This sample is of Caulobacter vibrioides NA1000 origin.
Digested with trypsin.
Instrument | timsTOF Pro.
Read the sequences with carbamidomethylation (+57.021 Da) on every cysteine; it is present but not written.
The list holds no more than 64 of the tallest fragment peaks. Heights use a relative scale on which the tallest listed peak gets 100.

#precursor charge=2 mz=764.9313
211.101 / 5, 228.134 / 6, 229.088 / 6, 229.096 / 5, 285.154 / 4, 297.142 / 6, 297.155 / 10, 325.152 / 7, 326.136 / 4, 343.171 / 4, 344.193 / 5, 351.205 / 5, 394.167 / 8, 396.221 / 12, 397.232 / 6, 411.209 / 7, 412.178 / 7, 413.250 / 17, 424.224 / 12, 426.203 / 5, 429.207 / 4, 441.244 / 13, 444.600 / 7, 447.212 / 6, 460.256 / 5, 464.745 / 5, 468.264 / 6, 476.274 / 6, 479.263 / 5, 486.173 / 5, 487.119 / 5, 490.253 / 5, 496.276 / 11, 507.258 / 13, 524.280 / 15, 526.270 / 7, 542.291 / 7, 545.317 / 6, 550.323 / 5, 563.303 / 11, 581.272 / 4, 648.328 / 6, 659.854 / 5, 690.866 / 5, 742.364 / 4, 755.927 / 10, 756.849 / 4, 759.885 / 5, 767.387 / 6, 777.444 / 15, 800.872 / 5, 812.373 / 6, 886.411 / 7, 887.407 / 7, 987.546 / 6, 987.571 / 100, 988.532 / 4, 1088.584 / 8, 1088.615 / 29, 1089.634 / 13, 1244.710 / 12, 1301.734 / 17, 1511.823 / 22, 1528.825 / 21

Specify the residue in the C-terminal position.
K (lysine).

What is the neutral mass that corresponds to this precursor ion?
Result 1527.848 Da; calc: (m/z − 1.00728) × 2.

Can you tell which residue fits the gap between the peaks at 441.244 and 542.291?
The step is 101.047; threonine (T) has residue mass 101.048 and matches it.

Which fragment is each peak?
ion	m/z
y(4)	476.274
y(5) +S	563.303
y(7) +TL	777.444
y(9) +PL	987.571
y(10) +T	1088.615
y(12) +GV	1244.710
y(13) +G	1301.734
b(2) +LN	228.134
b(3) +G	285.154
b(5) +GV	441.244
b(6) +T	542.291
b(4)-NH3	325.152
b(5)-NH3	424.224
b(6)-H2O	524.280
a(5)	413.250
parent-H2O^2+	755.927

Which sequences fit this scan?
* LNGGVTPLTLSSELK (0.99)

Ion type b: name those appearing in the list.
b2, b3, b5 and b6.